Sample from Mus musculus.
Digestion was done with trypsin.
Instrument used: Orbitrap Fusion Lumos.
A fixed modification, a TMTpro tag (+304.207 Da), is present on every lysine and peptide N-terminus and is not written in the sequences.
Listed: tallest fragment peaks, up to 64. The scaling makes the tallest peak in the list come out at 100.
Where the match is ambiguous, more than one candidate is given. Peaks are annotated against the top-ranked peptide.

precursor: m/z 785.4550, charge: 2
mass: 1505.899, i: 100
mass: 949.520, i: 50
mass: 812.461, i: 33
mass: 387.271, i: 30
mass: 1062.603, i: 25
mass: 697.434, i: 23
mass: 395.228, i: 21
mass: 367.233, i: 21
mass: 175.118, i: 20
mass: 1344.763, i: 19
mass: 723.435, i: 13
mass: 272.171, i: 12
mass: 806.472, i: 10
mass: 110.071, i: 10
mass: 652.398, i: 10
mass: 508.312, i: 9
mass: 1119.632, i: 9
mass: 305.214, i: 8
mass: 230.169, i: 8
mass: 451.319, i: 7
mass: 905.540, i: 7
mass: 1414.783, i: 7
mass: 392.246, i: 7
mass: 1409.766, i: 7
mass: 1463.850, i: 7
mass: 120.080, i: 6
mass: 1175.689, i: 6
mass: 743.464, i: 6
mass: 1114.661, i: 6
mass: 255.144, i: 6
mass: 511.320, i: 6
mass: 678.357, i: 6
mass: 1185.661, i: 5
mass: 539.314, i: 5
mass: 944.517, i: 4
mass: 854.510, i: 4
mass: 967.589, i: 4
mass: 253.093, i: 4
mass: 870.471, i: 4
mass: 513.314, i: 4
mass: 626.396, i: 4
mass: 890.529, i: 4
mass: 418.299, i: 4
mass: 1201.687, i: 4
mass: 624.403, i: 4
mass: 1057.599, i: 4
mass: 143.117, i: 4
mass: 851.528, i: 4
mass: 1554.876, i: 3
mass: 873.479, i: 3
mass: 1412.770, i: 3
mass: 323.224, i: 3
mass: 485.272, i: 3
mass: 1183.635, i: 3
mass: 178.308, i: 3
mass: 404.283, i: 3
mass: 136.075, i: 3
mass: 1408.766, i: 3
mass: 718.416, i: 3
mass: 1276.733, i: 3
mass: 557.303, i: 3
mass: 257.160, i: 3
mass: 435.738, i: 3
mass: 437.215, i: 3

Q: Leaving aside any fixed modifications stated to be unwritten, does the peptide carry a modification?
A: Yes, specifically oxidation on M5.

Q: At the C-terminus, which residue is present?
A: Arginine, symbol R.

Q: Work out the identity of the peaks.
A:
  175.12 y_1 +R
  387.27 y_3 +IV
  392.25 b_1 +S
  539.31 b_2 +F
  652.40 b_3 +L
  723.44 b_4 +A
  870.47 b_5 +M[Oxidation]
  1183.64 b_8 +VVD
  257.16 y_2-NH3
  485.27 y_4-NH3
  854.51 y_8-CH4SO
  967.59 y_9-CH4SO
  1114.66 y_10-CH4SO
  806.47 b_5-CH4SO
  905.54 b_6-CH4SO
  1119.63 b_8-CH4SO
  511.32 a_2
  624.40 a_3
  120.08 immonium F
  305.21 cleaved tag

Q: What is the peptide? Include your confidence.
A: SFLAM[Oxidation]VVDIVR
Confidence in the match: 0.99